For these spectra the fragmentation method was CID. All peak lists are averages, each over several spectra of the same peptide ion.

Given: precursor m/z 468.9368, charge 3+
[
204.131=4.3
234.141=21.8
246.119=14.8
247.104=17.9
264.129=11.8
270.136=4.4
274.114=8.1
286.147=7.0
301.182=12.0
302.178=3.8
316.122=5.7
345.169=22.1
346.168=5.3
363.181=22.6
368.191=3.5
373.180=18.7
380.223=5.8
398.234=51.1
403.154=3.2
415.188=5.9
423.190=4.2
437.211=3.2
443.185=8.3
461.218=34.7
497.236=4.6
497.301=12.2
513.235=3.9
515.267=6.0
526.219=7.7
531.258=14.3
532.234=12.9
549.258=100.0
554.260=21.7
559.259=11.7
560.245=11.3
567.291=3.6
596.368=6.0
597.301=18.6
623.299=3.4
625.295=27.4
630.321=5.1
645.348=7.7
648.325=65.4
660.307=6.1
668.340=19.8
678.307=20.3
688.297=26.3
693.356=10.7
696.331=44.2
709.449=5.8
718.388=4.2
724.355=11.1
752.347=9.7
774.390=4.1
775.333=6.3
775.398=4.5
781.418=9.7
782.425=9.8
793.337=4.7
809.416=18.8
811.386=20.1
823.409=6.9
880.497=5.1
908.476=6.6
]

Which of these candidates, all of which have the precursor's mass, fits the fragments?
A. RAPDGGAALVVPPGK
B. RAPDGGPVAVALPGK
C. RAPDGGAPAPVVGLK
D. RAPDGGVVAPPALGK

A, that is, RAPDGGAALVVPPGK. Per candidate, the matched b and y ions number 12 for A, 4 for B, 3 for C and 3 for D.

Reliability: 99%
Assignments:
- y2, 204.131
- y3, 301.182
- y4, 398.234
- y5, 497.301
- y6, 596.368
- y7, 709.449
- b5, 497.236
- b6, 554.260
- b7, 625.295
- b8, 696.331
- b9, 809.416
- b10, 908.476
- y4-H2O, 380.223
- b4-NH3, 423.190
- a7, 597.301
- a8, 668.340
- a9, 781.418
- a10, 880.497
- a9+i, 782.425